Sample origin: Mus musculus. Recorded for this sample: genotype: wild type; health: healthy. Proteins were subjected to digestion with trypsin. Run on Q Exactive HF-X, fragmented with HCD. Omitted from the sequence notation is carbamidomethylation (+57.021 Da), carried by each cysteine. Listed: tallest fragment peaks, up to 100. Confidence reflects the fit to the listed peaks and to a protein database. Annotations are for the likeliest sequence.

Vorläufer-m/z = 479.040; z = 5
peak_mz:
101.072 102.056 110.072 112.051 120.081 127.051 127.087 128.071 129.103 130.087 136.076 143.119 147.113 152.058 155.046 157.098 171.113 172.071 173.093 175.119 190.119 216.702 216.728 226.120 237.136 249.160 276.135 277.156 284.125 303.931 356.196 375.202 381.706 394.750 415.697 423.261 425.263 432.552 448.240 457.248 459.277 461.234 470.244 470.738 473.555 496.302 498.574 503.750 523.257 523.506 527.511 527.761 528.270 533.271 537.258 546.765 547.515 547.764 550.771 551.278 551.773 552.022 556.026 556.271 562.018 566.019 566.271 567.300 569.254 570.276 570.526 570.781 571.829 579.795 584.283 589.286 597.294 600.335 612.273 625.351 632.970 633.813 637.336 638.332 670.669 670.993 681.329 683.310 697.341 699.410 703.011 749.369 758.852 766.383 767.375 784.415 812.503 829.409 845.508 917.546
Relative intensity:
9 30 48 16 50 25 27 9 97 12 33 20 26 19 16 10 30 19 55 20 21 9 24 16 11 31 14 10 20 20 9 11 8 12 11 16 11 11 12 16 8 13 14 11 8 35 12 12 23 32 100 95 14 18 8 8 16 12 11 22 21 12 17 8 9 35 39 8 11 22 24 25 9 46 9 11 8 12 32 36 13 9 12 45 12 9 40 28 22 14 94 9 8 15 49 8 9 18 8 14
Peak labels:
175.119  y(1)
425.263  y(3)
496.302  y(4)
625.351  y(5)
381.706  y(6)++
551.278  y(9)++
579.795  y(10)++
432.552  y(11)+++
632.970  y(16)+++
670.669  y(17)+++
703.011  y(18)+++
171.113  b(2)
570.781  y(10)-H2O++
375.202  b(7)-NH3++
749.369  b(14)-H2O++
143.119  a(2)
101.072  Q immonium
102.056  E immonium
110.072  H immonium
First choice: IGNPLDRDTNHGPQNHEAHLR
Assignment confidence: confident
Close rivals: -
Modifications: none; Chemical formula: C99H155N37O33; Explained intensity: 23%; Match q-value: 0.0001; Protein match: Cytosolic 10-formyltetrahydrofolate dehydrogenase (Aldh1l1, Q8R0Y6); Position in protein: 736-756; Protein's organism: Mus musculus; Observed mass: 2390.164 Da; Order not fixed by the main ion series: I1-G2, D6-N10, P13-N15, H19-L20